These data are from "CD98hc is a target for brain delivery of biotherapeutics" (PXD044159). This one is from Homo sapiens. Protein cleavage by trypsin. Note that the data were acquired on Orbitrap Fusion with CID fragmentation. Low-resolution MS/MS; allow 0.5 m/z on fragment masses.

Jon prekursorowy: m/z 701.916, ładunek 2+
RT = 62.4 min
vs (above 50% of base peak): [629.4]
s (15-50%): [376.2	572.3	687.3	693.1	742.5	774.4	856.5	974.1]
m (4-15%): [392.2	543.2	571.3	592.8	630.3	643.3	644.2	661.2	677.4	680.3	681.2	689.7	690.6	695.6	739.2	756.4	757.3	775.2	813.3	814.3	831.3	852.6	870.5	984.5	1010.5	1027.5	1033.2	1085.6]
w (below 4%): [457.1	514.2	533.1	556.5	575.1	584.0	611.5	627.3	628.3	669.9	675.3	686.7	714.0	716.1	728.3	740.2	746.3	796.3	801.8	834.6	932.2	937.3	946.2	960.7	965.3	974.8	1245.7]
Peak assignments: {"376.2": "y1", "572.3": "y3", "629.4": "y4", "742.5": "y5", "870.5": "y6", "984.5": "y7", "1085.6": "y8", "543.2": "y8++", "592.8": "y9++", "533.1": "b5", "661.2": "b6", "774.4": "b7", "831.3": "b8", "1027.5": "b10", "643.3": "b6-H2O", "644.2": "b6-NH3", "756.4": "b7-H2O", "757.3": "b7-NH3", "813.3": "b8-H2O", "814.3": "b8-NH3", "1010.5": "b10-NH3", "693.1": "prec-H2O++", "630.3": "y4 M+1", "775.2": "b7 M+1"}
Proposed peptides:
* FAVTNQIGPVK[TMT6plex]	0.99
PTMs: a TMT 6/10/11-plex tag on K11; Monoisotopic mass: 1401.8183 Da; Intensity explained: 64%; Bonds covered: 8 of 10; Protein match: Nidogen-2 (NID2, Q14112); Position in protein: 742-752; Taxon: Homo sapiens; Observed mass: 1401.817 Da